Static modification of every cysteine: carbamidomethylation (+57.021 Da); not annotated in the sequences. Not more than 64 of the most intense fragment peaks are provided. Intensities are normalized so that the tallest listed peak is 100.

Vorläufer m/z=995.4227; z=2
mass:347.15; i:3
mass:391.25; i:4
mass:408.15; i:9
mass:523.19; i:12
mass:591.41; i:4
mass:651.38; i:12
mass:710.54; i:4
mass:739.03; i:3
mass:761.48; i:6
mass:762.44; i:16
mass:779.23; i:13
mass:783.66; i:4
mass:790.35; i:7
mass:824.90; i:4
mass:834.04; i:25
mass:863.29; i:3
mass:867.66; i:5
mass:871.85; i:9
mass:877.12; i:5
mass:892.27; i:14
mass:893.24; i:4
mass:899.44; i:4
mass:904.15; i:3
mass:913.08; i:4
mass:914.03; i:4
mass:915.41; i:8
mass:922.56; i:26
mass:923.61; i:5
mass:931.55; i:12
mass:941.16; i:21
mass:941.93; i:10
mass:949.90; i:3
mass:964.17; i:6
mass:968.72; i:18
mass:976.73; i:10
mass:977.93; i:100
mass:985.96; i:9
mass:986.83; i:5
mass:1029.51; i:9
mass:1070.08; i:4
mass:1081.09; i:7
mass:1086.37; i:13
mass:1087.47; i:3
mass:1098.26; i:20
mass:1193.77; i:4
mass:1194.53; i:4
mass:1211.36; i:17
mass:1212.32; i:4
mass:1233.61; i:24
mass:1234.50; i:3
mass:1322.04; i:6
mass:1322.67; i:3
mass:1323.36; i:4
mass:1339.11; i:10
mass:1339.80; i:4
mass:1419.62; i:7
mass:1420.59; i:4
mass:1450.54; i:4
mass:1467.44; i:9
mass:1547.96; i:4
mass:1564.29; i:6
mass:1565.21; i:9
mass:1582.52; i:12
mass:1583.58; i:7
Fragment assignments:
  922.56 b15^2+
  834.04 y14^2+
  1233.61 y10
  1098.26 b9
  1211.36 b10
  892.27 y7
  1086.37 y9
  779.23 y6
  1582.52 b13
  523.19 y4
  651.38 y5
  408.15 y3
  1467.44 b12
  871.85 b14^2+
  1029.51 y8
  915.41 y15^2+
  1419.62 y12
  790.35 y13^2+
  1583.58 b13 13C
  1212.32 b10 13C
  1450.54 b12-NH3
  893.24 y7 13C
  1420.59 y12 13C
  1087.47 y9 13C
  1234.50 y10 13C
  739.03 b6-H2O
  904.15 b7
Best hit: CYSCGEFGHIQKDCTK - very strong
Mods: only the fixed ones | Precursor mass error: +6.5 ppm | Cleavages seen: 14 of 15 | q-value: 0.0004 | Species: Homo sapiens | Residues the ladder does not order: G5-E6

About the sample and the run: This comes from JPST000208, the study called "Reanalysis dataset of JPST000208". Sample: Homo sapiens. The peptides result from digestion with trypsin. The experiment used LTQ Orbitrap Velos as its mass spectrometer. MS2 resolution: low (0.5 m/z tolerance).